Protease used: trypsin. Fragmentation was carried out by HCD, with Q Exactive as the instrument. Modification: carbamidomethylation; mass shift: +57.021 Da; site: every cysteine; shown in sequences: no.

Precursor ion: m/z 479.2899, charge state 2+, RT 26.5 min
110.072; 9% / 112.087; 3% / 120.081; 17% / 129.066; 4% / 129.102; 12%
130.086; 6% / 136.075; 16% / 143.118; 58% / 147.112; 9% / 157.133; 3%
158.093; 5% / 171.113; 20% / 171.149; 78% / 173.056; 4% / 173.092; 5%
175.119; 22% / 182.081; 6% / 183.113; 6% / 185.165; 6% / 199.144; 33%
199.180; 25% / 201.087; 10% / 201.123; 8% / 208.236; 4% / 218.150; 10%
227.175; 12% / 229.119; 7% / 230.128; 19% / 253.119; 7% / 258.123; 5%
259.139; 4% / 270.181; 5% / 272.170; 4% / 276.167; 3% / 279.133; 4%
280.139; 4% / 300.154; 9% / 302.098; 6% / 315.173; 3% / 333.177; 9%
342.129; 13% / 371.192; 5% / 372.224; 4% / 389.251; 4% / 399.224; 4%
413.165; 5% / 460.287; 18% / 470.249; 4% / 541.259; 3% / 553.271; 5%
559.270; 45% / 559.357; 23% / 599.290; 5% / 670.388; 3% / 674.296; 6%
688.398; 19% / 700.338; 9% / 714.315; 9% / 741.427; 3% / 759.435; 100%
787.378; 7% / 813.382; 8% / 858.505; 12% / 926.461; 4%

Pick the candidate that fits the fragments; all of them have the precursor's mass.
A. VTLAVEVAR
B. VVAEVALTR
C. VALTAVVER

Option: B; peptide: VVAEVALTR. Ion types: b and y; matched: 3 for A, 11 for B and 3 for C.

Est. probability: 99%
Annotated peaks:
  112.087 immonium R-17
  143.118 int. VA-28
  158.093 y1-17
  171.113 int. VA
  171.149 a2
  173.092 int. AE-28
  175.119 y1
  199.144 b2
  201.087 int. AE
  201.123 int. EV-28
  229.119 int. EV
  259.139 y2-17
  270.181 b3
  276.167 y2
  300.154 int. VAE
  371.192 int. AEVA
  372.224 y3-17
  389.251 y3
  399.224 b4
  460.287 y4
  559.357 y5
  670.388 y6-18
  688.398 y6
  741.427 y7-18
  759.435 y7
  858.505 y8